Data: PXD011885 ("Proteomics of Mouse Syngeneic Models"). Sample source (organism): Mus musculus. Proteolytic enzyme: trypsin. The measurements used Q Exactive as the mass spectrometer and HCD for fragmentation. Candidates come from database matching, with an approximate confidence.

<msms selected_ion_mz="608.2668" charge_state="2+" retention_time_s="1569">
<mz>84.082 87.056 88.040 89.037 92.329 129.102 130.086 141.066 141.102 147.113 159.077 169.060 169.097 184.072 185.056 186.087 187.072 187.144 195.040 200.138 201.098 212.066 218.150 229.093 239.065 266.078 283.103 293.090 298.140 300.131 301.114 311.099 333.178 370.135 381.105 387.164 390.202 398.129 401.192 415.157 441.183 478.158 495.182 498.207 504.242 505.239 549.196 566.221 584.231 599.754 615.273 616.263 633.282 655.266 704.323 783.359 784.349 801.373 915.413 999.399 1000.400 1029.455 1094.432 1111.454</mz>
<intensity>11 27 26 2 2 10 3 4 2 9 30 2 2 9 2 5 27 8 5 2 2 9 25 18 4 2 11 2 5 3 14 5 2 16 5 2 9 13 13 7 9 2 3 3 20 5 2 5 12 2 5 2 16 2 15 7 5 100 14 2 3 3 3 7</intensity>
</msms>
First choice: DANNPAENGDAK
P(correct): 99%
Modifications: none; Theoretical neutral mass: 1214.5164 Da; Intensity explained: 81%; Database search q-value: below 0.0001; Order not shown by the fragments: D1-A2
Fragment annotation:
imm(K-NH3): 84.082
imm(N): 87.056
a1: 88.040
y1-H2O: 129.102
y1-NH3: 130.086
PA-CO internal: 141.102
y1: 147.113
a2: 159.077
b2-H2O: 169.060
PA internal: 169.097
AN internal: 186.087
b2: 187.072
y2-H2O: 200.138
NN-CO internal: 201.098
y2: 218.150
NN internal: 229.093
b3-H2O: 283.103
PAE internal: 298.140
ANN internal: 300.131
b3: 301.114
y3: 333.178
a4: 387.164
y4: 390.202
b4-NH3: 398.129
y8^2: 401.192
b4: 415.157
b5-NH3: 495.182
y5: 504.242
b6-NH3: 566.221
PAENGD internal: 584.231
p-NH3^2: 599.754
y6-H2O: 615.273
y6-NH3: 616.263
y6: 633.282
y7: 704.323
y8-H2O: 783.359
y8-NH3: 784.349
y8: 801.373
y9: 915.413
y10: 1029.455